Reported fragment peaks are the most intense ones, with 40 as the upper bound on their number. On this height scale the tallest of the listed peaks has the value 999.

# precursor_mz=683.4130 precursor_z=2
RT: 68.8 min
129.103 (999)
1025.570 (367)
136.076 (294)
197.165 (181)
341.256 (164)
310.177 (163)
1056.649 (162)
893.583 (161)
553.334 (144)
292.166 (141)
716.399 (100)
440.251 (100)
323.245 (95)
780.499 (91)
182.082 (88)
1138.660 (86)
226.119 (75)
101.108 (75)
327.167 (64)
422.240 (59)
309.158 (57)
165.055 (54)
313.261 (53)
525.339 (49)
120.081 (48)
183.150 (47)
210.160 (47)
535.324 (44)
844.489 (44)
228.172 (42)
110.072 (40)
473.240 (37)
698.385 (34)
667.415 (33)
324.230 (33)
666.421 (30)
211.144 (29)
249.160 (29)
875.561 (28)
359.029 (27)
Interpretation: KVLPQTILYKY, probability 0.99
Elemental formula: C67H108N14O16
Cleavages seen: 7 of 10
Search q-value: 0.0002
Source protein: E3 ubiquitin-protein ligase RNF216 (RNF216, Q9NWF9)
Protein's organism: Homo sapiens
Neutral mass: 1364.811 Da
Residues the ladder does not order: K1-V2, P4-T6
Peak annotations: {"101.108": "a1", "136.076": "immonium Y", "182.082": "y1", "210.160": "b2-H2O", "211.144": "b2-NH3", "226.119": "int PQ", "228.172": "b2", "292.166": "y2-H2O", "309.158": "int PQT-H2O", "310.177": "y2", "313.261": "a3", "323.245": "b3-H2O", "324.230": "b3-NH3", "327.167": "int PQT", "341.256": "b3", "440.251": "int LPQT", "473.240": "y3", "553.334": "int PQTIL", "667.415": "b6", "716.399": "int PQTILY", "780.499": "b7", "893.583": "b8", "1025.570": "y8", "1056.649": "b9", "1138.660": "y9"}

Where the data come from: Biological source: Homo sapiens. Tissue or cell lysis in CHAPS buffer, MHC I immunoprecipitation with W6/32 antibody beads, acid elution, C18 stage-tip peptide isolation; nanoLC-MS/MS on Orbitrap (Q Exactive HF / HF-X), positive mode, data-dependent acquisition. No protease digestion was performed before the peptides were measured.